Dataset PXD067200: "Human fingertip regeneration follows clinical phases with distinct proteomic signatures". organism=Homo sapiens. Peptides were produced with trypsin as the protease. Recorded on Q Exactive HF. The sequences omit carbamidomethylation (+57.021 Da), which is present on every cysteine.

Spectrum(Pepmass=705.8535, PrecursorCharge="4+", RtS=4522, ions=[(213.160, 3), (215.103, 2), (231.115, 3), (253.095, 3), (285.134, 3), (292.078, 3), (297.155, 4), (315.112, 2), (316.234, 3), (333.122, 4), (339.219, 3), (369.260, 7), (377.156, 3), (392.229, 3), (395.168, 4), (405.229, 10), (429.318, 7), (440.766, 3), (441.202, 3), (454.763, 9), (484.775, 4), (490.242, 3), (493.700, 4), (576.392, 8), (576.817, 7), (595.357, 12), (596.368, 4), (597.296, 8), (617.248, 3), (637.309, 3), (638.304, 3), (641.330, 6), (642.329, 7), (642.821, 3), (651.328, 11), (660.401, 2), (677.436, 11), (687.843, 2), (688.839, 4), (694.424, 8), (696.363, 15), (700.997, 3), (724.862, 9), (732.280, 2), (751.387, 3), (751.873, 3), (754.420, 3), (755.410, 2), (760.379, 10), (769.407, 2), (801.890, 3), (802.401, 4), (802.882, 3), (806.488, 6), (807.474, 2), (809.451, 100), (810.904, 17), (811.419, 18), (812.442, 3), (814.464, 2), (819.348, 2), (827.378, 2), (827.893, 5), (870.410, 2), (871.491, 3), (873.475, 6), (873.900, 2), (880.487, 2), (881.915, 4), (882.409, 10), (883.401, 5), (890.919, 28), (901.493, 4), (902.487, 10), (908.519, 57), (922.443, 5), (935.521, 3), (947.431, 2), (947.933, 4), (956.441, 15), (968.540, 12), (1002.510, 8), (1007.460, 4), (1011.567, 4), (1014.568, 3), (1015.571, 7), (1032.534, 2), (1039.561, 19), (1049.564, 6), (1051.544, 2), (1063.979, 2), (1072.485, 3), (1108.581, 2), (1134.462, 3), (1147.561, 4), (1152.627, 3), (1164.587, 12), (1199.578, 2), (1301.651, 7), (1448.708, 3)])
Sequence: LVRPEVDVMCTAFHDNEETFLK[+42.0470]K, probability 0.35
Precursor neutral mass: 2819.385 Da
Fragment ions:
809.45 → b7
908.52 → b8
1039.56 → b9
811.42 → y13++
595.36 → b5
405.23 → b7++
454.76 → b8++
694.42 → b6
369.26 → b3
802.40 → y13-H2O++
1007.46 → b17++
333.12 → internal-CTA
1011.57 → a9
638.30 → y15+++
231.12 → internal-VM
213.16 → b2
292.08 → internal-MC
285.13 → internal-FH
253.10 → internal-HD
315.11 → internal-CTA-H2O
215.10 → internal-VD